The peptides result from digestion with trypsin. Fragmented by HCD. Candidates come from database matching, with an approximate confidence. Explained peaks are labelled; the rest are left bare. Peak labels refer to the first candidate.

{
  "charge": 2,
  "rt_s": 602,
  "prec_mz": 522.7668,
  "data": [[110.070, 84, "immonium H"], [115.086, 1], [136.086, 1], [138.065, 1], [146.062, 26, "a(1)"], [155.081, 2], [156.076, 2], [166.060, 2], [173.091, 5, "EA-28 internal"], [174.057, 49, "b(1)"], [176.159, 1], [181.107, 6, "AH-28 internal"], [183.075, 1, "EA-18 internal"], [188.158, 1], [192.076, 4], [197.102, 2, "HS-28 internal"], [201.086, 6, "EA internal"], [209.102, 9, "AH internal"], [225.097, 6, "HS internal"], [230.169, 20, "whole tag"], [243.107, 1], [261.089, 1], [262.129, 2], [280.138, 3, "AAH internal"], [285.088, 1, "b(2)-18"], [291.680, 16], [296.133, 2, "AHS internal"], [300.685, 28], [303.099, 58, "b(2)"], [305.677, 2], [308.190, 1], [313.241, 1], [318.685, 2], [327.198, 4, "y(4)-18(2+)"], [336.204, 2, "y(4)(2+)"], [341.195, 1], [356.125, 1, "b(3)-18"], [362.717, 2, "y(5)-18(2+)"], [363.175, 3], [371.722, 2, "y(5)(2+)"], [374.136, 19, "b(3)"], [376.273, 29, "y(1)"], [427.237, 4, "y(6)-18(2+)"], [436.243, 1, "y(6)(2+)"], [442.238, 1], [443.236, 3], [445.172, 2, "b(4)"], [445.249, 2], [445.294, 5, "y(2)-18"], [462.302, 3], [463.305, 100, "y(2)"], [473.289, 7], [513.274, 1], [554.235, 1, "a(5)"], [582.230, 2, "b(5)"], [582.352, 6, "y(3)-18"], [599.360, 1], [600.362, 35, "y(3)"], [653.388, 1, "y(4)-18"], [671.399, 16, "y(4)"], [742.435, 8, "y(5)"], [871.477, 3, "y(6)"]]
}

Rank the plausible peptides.
[+42.0106]-MEAAHSK[+229.1629], very high